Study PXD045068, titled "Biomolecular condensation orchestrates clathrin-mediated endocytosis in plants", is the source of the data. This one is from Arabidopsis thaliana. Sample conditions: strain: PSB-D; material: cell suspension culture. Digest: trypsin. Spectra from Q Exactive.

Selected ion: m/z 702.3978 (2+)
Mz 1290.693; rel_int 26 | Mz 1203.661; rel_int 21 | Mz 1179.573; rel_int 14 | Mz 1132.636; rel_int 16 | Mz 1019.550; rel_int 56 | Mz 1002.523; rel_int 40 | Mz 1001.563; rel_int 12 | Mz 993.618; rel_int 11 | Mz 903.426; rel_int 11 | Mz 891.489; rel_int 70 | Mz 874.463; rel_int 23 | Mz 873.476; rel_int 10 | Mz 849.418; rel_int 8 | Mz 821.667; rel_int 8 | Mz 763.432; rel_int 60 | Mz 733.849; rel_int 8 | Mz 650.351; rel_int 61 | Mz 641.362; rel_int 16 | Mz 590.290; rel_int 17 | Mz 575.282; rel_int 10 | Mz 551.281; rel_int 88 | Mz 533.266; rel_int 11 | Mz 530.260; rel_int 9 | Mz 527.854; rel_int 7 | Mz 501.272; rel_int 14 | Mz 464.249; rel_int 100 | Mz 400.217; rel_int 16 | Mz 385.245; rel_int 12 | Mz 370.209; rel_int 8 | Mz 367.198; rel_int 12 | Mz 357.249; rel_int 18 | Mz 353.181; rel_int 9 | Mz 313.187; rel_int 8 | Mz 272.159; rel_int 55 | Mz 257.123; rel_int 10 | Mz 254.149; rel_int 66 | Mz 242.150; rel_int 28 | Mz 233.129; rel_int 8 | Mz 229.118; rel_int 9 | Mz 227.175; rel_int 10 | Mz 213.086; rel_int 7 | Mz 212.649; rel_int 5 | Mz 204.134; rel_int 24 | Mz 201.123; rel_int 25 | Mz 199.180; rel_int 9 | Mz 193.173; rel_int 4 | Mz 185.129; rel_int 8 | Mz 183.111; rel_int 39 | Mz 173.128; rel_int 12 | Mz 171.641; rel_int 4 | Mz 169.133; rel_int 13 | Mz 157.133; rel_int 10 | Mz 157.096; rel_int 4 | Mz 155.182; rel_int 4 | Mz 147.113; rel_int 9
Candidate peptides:
#1 ISALQQIVSPYGK [95%]
PTMs: none; Monoisotopic mass: 1402.7820 Da; Mass error: -0.7 ppm; Explained intensity: 83%; Bonds covered: 12 of 12; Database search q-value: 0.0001
Assigned peaks:
y4	464.249
y5	551.281
y8	891.489
b3-H2O	254.149
y6	650.351
y7	763.432
y9	1019.550
b3	272.159
y9-NH3	1002.523
b2-H2O	183.111
internal-LQ	242.150
y12	1290.693
b2	201.123
y2	204.134
y8-NH3	874.463
y11	1203.661
a4	357.249
internal-SALQ	400.217
y10	1132.636
b6	641.362
y9-H2O^2	501.272
y3	367.198
b4	385.245
a2	173.128
y5-H2O	533.266
y8-H2O	873.476
internal-QQ	257.123
internal-AL-CO	157.133
y1	147.113
internal-LQQ	370.209
internal-AL	185.129
internal-ALQ	313.187